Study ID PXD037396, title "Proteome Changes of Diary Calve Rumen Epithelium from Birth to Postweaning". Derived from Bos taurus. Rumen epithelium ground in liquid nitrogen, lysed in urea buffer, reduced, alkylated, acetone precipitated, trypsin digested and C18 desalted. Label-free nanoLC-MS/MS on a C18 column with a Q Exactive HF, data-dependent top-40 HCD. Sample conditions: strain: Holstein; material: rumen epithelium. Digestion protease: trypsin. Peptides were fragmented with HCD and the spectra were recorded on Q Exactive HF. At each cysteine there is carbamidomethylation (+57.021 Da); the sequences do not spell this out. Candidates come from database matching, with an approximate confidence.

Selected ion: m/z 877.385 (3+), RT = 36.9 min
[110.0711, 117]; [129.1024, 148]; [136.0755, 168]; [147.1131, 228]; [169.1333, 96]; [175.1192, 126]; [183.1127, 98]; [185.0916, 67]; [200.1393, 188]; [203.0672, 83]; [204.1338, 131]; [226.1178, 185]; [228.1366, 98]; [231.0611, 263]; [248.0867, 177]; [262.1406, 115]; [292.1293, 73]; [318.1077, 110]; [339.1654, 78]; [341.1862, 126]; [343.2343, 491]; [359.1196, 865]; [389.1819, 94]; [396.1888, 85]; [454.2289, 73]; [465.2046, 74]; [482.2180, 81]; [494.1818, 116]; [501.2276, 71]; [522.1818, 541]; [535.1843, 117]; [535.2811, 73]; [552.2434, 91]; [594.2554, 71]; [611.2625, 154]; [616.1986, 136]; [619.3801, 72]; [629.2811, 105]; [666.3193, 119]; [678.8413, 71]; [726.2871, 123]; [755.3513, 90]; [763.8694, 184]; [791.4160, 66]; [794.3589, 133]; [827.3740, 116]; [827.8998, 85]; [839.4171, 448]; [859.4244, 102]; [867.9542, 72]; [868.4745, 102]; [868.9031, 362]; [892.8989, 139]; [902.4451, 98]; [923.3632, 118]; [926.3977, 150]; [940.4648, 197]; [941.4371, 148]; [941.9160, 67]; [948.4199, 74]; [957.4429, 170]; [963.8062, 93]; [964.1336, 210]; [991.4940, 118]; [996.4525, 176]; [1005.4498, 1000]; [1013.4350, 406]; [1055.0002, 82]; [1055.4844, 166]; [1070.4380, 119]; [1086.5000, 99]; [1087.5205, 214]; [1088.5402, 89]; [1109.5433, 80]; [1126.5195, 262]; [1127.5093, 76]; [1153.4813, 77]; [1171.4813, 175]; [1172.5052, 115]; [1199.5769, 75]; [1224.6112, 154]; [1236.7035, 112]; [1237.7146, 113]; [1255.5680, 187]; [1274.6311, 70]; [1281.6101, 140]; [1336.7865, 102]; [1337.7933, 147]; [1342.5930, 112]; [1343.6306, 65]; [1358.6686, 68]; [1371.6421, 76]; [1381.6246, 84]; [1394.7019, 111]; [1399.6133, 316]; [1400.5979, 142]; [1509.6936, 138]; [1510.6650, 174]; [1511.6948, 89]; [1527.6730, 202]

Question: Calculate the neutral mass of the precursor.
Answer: Take the m/z, subtract 1.00728, multiply what remains by 3, and you get 2629.133 Da.

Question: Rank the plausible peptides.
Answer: DDQYVPQCDDLGHFTPLQCHGK
Assignment confidence: 0.99

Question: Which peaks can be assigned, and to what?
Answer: 110.0711 immonium H | 129.1024 y1-H2O | 136.0755 immonium Y | 147.1131 y1 | 203.0672 a2 | 204.1338 y2 | 231.0611 b2 | 359.1196 b3 | 501.2276 y4 | 522.1818 b4 | 616.1986 int PQCDD | 629.2811 y5 | 839.4171 y7 | 892.8989 y15++ | 940.4648 y8 | 948.4199 y16-NH3++ | 996.4525 y17-H2O++ | 1005.4498 y17++ | 1087.5205 y9 | 1127.5093 y19-H2O++ | 1281.6101 y11 | 1394.7019 y12